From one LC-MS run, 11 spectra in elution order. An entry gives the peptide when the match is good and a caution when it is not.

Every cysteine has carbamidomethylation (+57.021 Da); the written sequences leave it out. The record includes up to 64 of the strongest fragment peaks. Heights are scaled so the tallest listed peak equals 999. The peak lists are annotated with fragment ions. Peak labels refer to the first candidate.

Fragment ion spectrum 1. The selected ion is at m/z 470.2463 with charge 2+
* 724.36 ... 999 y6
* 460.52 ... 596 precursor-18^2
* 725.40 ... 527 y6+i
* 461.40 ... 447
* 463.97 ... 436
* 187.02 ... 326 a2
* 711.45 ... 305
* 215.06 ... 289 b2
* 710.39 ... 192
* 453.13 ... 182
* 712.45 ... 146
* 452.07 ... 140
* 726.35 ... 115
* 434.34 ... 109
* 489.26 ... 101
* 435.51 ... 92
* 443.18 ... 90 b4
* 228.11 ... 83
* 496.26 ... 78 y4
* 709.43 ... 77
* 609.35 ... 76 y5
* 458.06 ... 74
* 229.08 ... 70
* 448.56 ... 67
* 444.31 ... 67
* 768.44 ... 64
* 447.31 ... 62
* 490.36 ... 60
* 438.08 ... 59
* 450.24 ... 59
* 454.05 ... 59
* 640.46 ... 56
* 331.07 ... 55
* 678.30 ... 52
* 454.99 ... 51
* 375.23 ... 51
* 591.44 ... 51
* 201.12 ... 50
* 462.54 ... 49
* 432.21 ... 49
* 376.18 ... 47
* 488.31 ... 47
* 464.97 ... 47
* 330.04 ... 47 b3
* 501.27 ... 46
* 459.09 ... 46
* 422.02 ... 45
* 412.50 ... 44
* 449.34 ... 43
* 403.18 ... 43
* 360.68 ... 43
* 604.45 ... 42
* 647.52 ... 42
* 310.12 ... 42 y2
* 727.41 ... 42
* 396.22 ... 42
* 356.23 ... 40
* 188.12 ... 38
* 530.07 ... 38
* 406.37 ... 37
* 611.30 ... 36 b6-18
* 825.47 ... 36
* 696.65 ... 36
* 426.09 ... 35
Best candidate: DVDLSVYK isolated at M+1
Confidence in the match: 98%
Competing matches: -
Observed mass: 938.478 Da (M+1 peak)

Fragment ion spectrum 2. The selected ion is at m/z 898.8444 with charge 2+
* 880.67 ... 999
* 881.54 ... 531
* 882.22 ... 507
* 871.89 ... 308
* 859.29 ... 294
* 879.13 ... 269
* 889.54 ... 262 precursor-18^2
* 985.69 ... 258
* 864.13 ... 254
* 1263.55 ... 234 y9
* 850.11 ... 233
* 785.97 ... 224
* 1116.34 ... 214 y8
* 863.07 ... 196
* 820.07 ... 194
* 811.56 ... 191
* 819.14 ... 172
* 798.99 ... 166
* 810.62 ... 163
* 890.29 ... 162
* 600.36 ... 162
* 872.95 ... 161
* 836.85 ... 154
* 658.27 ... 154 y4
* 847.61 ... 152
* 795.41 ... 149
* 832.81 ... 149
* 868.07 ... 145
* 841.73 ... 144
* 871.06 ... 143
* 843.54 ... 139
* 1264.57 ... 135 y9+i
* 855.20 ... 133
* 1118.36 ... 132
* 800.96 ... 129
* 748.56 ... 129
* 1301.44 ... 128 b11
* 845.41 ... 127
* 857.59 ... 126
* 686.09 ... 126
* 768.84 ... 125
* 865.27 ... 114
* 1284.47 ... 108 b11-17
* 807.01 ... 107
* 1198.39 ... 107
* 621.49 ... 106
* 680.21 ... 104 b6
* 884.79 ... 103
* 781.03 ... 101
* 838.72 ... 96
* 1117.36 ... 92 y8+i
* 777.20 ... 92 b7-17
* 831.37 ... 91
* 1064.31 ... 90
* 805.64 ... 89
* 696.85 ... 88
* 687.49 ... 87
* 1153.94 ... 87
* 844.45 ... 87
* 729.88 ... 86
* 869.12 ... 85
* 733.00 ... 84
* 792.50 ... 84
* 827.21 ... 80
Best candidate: SACDVFNTDQYCCR isolated at M+1
Confidence in the match: 99%
Competing matches: -
Observed mass: 1795.674 Da (M+1 peak)

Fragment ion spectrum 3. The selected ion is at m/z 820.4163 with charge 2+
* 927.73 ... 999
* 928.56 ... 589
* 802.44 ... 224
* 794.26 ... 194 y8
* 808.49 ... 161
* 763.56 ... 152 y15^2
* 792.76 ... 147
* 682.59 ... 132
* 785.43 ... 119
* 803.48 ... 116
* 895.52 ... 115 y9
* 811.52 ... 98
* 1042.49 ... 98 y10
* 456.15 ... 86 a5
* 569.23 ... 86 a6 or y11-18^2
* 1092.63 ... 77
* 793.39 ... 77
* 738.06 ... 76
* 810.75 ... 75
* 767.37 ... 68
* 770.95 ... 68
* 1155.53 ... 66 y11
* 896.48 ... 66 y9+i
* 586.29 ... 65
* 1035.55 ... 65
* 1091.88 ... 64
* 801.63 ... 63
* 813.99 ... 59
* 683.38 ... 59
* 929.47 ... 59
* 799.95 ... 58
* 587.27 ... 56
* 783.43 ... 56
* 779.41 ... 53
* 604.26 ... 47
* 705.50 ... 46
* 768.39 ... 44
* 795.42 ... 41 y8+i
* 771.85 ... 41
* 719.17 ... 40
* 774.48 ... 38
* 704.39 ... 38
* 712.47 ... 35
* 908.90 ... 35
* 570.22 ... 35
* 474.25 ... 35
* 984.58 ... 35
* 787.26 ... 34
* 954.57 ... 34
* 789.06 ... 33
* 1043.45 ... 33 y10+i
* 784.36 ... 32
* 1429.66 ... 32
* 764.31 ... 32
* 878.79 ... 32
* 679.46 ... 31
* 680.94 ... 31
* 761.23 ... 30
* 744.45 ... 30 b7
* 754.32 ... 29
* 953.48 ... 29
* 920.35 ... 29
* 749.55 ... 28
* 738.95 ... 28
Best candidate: LPSGELFTGSSDSTIK isolated at M+1
Confidence in the match: 65%
Competing matches: something unlisted [35%]
Observed mass: 1638.818 Da (M+1 peak)

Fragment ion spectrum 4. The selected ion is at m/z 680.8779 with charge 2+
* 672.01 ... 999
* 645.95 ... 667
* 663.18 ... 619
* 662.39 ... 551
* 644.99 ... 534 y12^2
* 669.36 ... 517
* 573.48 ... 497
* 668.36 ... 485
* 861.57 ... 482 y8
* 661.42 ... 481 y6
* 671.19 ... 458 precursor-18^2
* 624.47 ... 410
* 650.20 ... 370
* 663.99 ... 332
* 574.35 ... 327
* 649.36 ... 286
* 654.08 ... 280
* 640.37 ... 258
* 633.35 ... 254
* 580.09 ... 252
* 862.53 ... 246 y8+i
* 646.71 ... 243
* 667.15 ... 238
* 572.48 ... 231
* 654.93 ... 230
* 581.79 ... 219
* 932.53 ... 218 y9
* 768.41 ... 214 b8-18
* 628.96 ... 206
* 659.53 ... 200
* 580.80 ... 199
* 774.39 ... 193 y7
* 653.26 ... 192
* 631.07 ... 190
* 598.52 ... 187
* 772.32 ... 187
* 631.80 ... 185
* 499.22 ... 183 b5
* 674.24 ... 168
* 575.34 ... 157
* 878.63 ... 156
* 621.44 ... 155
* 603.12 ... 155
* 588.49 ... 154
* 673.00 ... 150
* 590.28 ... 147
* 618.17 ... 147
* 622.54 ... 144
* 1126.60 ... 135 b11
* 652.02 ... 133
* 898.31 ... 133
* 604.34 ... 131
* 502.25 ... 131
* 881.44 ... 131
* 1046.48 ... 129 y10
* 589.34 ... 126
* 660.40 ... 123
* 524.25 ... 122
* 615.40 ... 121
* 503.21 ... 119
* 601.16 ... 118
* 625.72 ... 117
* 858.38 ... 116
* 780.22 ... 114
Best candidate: AELNASISNLISK isolated at M+1
Confidence in the match: 99%
Competing matches: -
Observed mass: 1359.741 Da (M+1 peak)

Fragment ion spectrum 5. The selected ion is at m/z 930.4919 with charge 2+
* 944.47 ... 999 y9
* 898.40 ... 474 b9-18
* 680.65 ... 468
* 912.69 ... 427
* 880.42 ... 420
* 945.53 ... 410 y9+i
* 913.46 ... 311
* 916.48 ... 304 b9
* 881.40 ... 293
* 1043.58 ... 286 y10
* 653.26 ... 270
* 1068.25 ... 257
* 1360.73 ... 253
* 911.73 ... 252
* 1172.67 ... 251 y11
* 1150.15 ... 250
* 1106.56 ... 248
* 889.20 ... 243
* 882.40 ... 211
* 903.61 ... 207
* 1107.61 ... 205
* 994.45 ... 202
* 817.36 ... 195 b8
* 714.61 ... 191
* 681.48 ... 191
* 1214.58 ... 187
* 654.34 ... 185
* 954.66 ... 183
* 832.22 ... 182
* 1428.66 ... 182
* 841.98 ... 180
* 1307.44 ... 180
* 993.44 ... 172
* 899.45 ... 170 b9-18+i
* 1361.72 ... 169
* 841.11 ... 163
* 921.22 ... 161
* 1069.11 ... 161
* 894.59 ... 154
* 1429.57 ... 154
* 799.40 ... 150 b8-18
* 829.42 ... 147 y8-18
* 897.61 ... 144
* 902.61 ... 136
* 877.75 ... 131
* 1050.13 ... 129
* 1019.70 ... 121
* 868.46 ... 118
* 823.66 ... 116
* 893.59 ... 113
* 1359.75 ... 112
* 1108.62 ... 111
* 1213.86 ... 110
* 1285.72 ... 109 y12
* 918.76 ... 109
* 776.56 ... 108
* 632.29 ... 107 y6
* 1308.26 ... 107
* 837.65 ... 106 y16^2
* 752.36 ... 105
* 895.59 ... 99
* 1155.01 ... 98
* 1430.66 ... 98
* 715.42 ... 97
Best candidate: SVLMGSLEVPSQSADVIK
Confidence in the match: 90%
Competing matches: -
Observed mass: 1858.969 Da
Cleavage: one end was not made by the enzyme

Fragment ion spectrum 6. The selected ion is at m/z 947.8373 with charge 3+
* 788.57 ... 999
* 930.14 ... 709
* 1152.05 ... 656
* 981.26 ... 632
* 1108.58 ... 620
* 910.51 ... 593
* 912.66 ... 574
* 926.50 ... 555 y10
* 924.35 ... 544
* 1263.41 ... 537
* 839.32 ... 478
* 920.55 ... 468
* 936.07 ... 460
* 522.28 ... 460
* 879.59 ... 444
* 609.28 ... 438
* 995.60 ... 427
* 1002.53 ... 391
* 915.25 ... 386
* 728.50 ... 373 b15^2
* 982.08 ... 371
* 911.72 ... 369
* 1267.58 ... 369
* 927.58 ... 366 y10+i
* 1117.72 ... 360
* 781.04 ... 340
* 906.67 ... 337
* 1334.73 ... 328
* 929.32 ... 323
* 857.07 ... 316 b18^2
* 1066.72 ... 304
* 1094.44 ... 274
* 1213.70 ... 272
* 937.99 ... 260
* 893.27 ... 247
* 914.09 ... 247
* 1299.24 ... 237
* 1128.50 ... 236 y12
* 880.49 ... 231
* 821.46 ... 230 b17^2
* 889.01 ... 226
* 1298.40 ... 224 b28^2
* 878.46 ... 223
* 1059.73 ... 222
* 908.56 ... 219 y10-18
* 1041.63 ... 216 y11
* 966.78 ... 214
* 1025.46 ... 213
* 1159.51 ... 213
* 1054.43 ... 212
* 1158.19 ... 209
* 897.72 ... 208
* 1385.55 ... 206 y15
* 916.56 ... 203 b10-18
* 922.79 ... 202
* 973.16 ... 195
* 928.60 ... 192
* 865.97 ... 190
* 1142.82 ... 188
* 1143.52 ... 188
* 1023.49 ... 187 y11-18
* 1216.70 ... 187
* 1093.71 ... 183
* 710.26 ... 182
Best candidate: WAAAPGPAPDVPILVADASDPASLAAVAAR isolated at M+1
Confidence in the match: 60%
Competing matches: something unlisted [40%]
Observed mass: 2840.490 Da (M+1 peak)

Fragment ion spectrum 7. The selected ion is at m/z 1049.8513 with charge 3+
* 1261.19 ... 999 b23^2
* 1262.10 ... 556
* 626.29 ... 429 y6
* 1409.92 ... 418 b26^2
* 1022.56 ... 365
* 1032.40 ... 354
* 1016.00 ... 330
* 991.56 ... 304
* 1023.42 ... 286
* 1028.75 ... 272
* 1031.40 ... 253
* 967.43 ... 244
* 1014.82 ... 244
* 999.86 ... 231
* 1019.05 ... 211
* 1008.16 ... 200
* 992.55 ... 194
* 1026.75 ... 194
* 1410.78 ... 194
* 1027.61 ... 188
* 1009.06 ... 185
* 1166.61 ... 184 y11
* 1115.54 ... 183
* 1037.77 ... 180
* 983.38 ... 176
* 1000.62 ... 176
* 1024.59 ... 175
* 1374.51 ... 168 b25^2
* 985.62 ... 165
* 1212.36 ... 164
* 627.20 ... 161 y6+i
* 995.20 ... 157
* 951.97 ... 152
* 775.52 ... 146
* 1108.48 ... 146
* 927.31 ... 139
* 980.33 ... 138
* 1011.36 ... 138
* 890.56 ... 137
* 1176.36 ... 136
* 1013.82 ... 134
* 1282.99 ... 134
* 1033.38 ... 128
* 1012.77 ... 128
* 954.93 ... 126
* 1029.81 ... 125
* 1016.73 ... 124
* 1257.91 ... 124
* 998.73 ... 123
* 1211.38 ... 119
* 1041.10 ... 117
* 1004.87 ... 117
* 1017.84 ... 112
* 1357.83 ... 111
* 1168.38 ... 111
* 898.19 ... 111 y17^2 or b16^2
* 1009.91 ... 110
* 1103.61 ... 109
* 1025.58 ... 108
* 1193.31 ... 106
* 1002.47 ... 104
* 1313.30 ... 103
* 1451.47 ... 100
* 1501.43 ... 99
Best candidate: GLPAAFHEVEWDLVMVDAPTGWVPEAPGR isolated at M+1
Confidence in the match: 30%
Competing matches: something unlisted [70%]
Observed mass: 3146.532 Da (M+1 peak)

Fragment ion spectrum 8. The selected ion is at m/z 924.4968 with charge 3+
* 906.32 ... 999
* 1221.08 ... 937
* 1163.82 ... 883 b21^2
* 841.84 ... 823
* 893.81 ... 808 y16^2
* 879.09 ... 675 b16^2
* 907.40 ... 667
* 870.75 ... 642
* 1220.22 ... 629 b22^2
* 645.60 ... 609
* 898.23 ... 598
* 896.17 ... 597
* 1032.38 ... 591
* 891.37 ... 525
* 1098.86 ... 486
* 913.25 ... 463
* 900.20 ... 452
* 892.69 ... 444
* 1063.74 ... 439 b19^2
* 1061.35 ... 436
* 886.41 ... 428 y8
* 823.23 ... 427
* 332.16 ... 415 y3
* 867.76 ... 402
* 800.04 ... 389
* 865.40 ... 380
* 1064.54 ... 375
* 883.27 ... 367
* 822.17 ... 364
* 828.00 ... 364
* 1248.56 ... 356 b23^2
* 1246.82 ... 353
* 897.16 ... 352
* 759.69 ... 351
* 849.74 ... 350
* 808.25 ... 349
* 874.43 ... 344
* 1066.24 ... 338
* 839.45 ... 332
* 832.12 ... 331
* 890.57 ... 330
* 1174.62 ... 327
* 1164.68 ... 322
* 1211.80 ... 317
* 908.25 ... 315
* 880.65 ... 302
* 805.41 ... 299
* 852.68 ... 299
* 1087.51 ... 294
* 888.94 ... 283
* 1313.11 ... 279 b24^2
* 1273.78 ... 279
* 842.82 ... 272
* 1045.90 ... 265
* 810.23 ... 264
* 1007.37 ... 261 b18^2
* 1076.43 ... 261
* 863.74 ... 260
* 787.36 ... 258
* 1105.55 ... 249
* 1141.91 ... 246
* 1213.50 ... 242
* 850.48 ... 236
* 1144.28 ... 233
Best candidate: HVIYGATEILNGVEFIQQLAELGQK isolated at M+1
Confidence in the match: 99%
Competing matches: -
Observed mass: 2770.469 Da (M+1 peak)

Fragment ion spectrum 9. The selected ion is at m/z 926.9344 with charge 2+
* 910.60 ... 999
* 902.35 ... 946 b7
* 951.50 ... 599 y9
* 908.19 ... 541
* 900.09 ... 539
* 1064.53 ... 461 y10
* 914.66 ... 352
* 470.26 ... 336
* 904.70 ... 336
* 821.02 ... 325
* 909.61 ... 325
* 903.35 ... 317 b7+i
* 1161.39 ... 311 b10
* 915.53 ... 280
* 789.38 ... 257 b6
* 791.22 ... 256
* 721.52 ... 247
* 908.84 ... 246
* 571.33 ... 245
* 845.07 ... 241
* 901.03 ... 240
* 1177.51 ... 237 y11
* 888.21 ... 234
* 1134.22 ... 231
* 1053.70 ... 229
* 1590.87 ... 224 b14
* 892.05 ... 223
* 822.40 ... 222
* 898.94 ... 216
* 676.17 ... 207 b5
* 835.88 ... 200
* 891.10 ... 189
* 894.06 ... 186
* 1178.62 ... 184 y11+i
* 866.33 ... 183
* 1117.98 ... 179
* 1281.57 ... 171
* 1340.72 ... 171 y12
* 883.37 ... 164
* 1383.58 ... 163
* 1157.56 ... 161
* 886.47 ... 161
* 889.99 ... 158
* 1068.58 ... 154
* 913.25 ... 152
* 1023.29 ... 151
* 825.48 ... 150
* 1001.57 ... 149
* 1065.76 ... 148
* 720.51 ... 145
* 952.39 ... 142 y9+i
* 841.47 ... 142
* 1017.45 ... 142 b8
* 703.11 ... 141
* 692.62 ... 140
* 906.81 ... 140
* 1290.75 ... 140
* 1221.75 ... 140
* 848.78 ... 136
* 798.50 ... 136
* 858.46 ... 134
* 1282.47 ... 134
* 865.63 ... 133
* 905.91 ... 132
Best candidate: SDYFYLLDGSSIQTPF
Confidence in the match: 60%
Competing matches: something unlisted [40%]
Observed mass: 1851.854 Da

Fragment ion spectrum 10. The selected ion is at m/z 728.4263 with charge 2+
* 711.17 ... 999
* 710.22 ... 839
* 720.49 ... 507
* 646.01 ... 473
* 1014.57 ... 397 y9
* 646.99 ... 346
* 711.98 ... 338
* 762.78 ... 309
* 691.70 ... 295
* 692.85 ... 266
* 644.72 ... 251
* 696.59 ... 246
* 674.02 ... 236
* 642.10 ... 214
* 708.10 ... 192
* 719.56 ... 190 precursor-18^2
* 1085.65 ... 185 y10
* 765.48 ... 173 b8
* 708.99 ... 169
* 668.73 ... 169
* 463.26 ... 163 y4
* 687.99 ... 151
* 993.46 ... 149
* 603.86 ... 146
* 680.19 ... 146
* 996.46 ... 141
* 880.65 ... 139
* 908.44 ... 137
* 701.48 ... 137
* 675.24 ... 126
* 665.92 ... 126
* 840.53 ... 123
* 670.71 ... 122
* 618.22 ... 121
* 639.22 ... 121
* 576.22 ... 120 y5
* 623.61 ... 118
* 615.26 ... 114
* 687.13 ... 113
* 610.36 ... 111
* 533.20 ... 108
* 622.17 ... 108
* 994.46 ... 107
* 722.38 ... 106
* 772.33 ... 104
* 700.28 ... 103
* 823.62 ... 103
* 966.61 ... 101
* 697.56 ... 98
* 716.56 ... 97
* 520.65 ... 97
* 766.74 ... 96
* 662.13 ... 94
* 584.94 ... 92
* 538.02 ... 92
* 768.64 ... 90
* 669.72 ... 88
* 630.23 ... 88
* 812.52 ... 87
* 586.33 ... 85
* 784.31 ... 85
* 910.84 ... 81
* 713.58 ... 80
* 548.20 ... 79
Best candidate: SALVAPLLDLPLSF
Confidence in the match: 60%
Competing matches: something unlisted [40%]
Observed mass: 1454.838 Da

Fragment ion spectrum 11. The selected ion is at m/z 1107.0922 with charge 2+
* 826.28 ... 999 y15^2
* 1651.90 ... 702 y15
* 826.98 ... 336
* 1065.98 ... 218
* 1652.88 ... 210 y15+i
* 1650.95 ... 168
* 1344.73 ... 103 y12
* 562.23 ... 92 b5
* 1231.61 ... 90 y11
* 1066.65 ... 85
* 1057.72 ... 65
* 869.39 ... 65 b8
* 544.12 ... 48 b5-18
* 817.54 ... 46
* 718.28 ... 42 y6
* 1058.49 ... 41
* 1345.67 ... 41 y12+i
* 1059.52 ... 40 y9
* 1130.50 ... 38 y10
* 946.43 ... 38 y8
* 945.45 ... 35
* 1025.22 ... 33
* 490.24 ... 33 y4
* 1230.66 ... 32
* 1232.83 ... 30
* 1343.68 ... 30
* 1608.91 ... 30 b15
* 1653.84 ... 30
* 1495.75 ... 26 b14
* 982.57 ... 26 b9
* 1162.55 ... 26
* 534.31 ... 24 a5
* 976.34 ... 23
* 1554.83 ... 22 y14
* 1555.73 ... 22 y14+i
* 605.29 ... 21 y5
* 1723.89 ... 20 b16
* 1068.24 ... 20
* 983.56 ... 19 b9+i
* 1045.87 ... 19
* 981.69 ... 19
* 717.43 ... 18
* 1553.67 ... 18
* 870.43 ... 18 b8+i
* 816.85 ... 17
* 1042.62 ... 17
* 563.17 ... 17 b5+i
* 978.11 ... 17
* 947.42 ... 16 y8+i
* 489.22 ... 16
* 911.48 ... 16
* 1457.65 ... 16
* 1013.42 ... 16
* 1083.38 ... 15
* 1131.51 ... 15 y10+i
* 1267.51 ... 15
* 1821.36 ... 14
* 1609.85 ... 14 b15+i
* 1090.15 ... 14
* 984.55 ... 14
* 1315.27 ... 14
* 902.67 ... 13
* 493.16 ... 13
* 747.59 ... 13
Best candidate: FDEGLPPILTALEVLDN[Deamidated]SIR
Confidence in the match: 90%
Competing matches: -
Observed mass: 2212.170 Da

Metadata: Enzyme used for proteolysis: trypsin. The experiment used CID for fragmentation. Fragments were measured at unit resolution, so match them within 0.5 m/z.